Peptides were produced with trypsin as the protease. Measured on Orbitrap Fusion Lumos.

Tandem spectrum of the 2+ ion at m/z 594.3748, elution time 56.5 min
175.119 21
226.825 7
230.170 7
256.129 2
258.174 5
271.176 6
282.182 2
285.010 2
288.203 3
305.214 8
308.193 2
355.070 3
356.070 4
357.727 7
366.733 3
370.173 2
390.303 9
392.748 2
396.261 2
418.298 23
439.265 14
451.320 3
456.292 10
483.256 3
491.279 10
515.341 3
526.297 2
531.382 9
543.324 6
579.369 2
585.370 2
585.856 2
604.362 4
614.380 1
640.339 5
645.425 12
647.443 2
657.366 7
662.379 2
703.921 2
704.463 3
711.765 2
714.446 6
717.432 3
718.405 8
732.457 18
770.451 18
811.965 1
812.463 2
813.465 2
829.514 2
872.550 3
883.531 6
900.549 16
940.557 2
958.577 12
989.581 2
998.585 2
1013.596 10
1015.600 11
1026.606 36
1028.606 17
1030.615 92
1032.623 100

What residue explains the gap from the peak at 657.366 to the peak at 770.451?
For a gap of 113.085, the match is leucine or isoleucine (L/I), with residue mass 113.084.

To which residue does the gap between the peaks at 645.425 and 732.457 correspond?
Gap: 87.032 | Match: serine (S) | Residue mass: 87.032

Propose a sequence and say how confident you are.
- (+304.21)-IINSPAIR, very strong

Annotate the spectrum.
- 175.119: y1
- 288.203: y2
- 456.292: y4
- 543.324: y5
- 657.366: y6
- 770.451: y7
- 418.298: b1
- 531.382: b2
- 645.425: b3
- 732.457: b4
- 829.514: b5
- 900.549: b6
- 271.176: y2-NH3
- 439.265: y4-NH3
- 526.297: y5-NH3
- 640.339: y6-NH3
- 714.446: b4-H2O
- 390.303: a1
- 704.463: a4
- 872.550: a6
- 585.370: precursor-H2O++
- 585.856: precursor-NH3++
- 256.129: internal SPA
- 282.182: internal PAI
- 370.173: internal NSPA
- 305.214: intact tag

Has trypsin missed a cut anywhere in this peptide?
None present.

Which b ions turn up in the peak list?
b1, b2, b3, b4, b5 and b6.

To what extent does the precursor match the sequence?
Theoretical m/z 594.3752; mass error -0.7 ppm.

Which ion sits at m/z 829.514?
m/z 829.514 corresponds to b5, i.e. the first 5 residues (IINSP), charge 1+.